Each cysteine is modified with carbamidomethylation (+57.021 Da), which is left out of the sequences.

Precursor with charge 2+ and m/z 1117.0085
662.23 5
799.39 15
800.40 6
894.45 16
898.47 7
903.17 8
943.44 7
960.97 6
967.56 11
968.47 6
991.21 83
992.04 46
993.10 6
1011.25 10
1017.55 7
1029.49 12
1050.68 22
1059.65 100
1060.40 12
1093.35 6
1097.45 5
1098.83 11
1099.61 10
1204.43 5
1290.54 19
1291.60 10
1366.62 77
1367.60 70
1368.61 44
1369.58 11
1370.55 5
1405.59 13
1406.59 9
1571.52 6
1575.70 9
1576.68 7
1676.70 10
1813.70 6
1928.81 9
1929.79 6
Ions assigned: y6 (662.23); y7 +H (799.39); y8 +V (898.47); y9 +M (1029.49); y11 +NF (1290.54); y12 +D (1405.59); y14 +GI (1575.70); y15 +T (1676.70); y16^2 +Q (903.17); y18^2 +TD (1011.25); y19^2 +P (1059.65); b9 (943.44); b11 +NF (1204.43); b14 +MVH (1571.52); b16 +EL (1813.70); b17 +D (1928.81); y19-H2O^2 (1050.68); y11 13C (1291.60); y12 13C (1406.59); y14 13C (1576.68); b17 13C (1929.79)
Match: DPTDQTGIDNFMVHELDGTK
Estimated probability: 0.99
Mods: none
Elemental formula: C94H145N25O36S
Monoisotopic mass: 2232.0005 Da
Error: +0.9 ppm
Matched intensity: 40%
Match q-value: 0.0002
Source protein: phosphopyruvate hydratase (KP509_31G055000, A0A8T2QYW8)
Observed mass: 2232.002 Da

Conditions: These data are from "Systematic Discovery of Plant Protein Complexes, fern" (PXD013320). The sample comes from Ceratopteris richardii. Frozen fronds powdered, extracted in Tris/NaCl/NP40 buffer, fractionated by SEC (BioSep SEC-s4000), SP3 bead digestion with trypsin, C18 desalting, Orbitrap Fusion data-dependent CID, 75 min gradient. Conditions of this sample: run type: fraction series; material: frond extract; extract: native extract, size exclusion chromatography. The protein sample was treated with trypsin for digestion. MS/MS acquired on Orbitrap Fusion. Fragment tolerance: 0.5 m/z.